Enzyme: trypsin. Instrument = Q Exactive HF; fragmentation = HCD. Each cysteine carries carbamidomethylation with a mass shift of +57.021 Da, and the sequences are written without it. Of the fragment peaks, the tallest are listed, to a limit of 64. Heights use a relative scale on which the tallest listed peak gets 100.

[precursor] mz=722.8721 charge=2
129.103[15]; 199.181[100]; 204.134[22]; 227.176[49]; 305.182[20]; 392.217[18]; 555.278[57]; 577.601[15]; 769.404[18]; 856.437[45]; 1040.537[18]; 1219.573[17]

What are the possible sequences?
ILNTM[+15.9949]STIYSTGK (99%)

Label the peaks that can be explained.
204.134 -> y(2) | 305.182 -> y(3) | 392.217 -> y(4) | 555.278 -> y(5) | 769.404 -> y(7) | 856.437 -> y(8) | 227.176 -> b(2) | 129.103 -> y(1)-H2O | 199.181 -> a(2)

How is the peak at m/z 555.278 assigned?
The signal at m/z 555.278 is annotated y(5): the last 5 residues (YSTGK), charge 1+.

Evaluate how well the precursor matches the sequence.
We calculate m/z 722.8712, so the error is +1.2 ppm.

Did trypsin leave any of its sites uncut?
Missed cleavages: none.

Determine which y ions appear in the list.
y2, y3, y4, y5, y7 and y8.